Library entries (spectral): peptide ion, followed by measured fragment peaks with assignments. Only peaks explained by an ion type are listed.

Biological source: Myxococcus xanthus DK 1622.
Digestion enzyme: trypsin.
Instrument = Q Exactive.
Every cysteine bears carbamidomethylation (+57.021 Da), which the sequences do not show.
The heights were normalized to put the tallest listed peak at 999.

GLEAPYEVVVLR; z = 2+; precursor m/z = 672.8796
102.055 / 137 (immonium E)
136.076 / 107 (immonium Y)
141.102 / 34 (internal AP-CO)
143.118 / 730 (a(2))
169.097 / 45 (internal AP)
171.113 / 789 (b(2))
173.092 / 49 (internal EA-CO)
175.119 / 160 (y(1))
183.077 / 30 (internal EA-H2O)
201.087 / 79 (internal EA)
201.123 / 66 (internal EV-CO)
229.118 / 49 (internal EV)
233.128 / 153 (internal PY-CO)
261.123 / 84 (internal PY)
272.162 / 28 (a(3))
288.202 / 52 (y(2))
300.155 / 409 (b(3))
371.192 / 48 (b(4))
387.270 / 57 (y(3))
390.166 / 84 (internal PYE)
486.339 / 86 (y(4))
487.787 / 224 (y(8)(2+))
489.234 / 53 (internal PYEV)
523.307 / 31 (y(9)(2+))
585.408 / 135 (y(5))
588.305 / 72 (internal PYEVV)
687.372 / 31 (internal PYEVVV)
714.452 / 180 (y(6))
877.514 / 156 (y(7))
974.566 / 999 (y(8))
1045.604 / 166 (y(9))
1174.641 / 84 (y(10))
ID confidence: 99%